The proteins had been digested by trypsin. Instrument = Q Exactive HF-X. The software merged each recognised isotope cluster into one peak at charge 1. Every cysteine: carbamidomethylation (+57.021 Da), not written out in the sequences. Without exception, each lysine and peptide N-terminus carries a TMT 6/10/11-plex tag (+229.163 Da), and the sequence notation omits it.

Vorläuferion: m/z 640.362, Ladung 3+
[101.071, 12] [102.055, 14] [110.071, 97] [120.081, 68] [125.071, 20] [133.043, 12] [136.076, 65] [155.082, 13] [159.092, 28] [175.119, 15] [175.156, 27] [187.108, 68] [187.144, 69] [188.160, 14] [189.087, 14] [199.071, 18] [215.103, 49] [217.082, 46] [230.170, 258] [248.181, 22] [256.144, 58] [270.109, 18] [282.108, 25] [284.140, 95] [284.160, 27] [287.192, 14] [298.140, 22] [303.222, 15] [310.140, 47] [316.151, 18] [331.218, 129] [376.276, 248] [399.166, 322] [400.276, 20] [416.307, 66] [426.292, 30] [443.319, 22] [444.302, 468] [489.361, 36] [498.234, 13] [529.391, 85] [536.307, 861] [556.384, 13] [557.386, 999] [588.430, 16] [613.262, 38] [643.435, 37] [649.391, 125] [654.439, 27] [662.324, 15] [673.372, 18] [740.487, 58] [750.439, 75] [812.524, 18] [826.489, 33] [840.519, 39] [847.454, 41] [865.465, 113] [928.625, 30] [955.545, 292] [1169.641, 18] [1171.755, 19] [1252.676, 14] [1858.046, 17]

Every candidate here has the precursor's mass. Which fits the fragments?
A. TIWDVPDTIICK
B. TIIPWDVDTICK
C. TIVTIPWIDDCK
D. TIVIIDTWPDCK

(B)

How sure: very high, 99%
Assigned peaks: y1 = 376.276, y2 = 536.307, y3 = 649.391, y4 = 750.439, y5 = 865.465, b1 = 331.218, b2 = 444.302, b3 = 557.386, b4 = 654.439, b5 = 840.519, b6 = 955.545, b8 = 1169.641, y5-H2O = 847.454, b2-H2O = 426.292, b9-H2O = 1252.676, a1 = 303.222, a2 = 416.307, a3 = 529.391, a5 = 812.524, internal DV-CO = 187.108, internal DT-CO = 189.087, internal DT-H2O = 199.071, internal DV = 215.103, internal DT = 217.082, internal PW-CO = 256.144, internal PW = 284.140, internal VDT-H2O = 298.140, internal VDT = 316.151, internal PWD = 399.166, internal PWDV = 498.234, internal PWDVD = 613.262, C(cam) immonium = 133.043, W immonium = 159.092, intact tag = 230.170